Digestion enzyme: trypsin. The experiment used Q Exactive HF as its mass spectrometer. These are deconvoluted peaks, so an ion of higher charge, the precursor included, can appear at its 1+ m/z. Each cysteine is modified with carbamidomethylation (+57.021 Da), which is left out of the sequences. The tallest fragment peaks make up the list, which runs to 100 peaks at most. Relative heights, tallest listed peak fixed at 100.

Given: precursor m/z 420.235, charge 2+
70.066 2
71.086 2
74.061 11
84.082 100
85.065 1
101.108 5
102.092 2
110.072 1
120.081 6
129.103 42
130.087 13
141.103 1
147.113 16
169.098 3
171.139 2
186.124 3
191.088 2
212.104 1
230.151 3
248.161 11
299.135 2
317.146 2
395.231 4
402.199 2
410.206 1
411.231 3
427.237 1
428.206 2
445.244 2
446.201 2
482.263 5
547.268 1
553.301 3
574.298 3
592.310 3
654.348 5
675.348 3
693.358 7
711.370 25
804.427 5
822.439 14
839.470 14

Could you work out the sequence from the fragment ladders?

Charge 2+ and m/z 420.235 put the neutral mass of the precursor at 838.455 Da.

y-ion ladder, read starting at the C-terminus, from H2O plus a proton (19.018):
y1 147.113: +128.095 = K
y2 248.161: +101.048 = T
y3 395.231: +147.070 = F
y4 482.263: +87.032 = S
y5 553.301: +71.038 = A
y6 654.348: +101.047 = T
y7 711.370: +57.022 = G
Last y ion to MH+: 128.09 = K

b series from the N-terminal end, starting value H+ (1.007):
b2 186.124: +185.117 = a gap that may be G + K (this step gives no order)
b? 445.244: +259.120 = a gap that may be K + M (this step gives no order)
b? 592.310: +147.066 = F
b? 693.358: +101.048 = T
MH+ - H2O - last b ion: 128.09 = K

Matched to KGTASFTK, 838.455 Da calc.

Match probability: 99%
Labelled peaks:
* 147.113 = y1
* 248.161 = y2
* 395.231 = y3
* 482.263 = y4
* 553.301 = y5
* 654.348 = y6
* 711.370 = y7
* 186.124 = b2
* 445.244 = b5
* 592.310 = b6
* 693.358 = b7
* 129.103 = y1-H2O
* 130.087 = y1-NH3
* 230.151 = y2-H2O
* 169.098 = b2-NH3
* 574.298 = b6-H2O
* 675.348 = b7-H2O
* 101.108 = a1
* 411.231 = p-H2O++
* 839.470 = p
* 317.146 = int GTAS
* 74.061 = immonium T
* 84.082 = immonium K-NH3
* 120.081 = immonium F